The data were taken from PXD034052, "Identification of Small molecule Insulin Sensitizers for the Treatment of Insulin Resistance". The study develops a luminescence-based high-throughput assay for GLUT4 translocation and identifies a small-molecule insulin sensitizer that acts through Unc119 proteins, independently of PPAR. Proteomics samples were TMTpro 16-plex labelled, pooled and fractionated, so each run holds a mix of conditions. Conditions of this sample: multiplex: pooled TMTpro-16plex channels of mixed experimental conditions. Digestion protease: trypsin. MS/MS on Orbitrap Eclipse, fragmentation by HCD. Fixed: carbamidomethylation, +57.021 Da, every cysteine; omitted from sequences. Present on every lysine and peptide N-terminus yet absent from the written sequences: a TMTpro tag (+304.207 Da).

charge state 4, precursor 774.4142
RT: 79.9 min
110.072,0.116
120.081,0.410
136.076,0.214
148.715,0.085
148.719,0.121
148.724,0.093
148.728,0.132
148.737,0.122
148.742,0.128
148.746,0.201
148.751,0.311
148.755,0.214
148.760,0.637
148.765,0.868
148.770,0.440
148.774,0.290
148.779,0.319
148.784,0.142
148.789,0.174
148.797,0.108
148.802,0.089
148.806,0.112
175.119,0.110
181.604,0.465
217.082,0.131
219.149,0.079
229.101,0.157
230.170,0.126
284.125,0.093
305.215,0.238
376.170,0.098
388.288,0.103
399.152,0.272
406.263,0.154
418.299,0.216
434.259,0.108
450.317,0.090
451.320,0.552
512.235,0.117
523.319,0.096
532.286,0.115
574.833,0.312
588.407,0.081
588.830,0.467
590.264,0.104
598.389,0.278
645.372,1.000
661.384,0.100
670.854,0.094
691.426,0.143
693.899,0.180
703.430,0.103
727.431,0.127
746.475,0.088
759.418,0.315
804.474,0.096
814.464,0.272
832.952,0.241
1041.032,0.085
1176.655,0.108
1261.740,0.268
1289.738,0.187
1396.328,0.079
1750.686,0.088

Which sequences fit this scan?
RFPTCPLIPMFVDSDTVSEFK
How sure: very high, 99%
Not ruled out: none

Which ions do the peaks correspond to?
- 451.320: y1
- 598.389: y2
- 727.431: y3
- 814.464: y4
- 532.286: b6²⁺
- 1176.655: b7
- 588.830: b7²⁺
- 1289.738: b8
- 645.372: b8²⁺
- 693.899: b9²⁺
- 759.418: b10²⁺
- 832.952: b11²⁺
- 1041.032: b15²⁺
- 1261.740: a8
- 376.170: int(PMF)
- 590.264: int(PMFVD)
- 120.081: imm(F)
- 305.215: tag ion

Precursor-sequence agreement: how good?
The theoretical m/z is 774.4114, which gives an error of +3.6 ppm.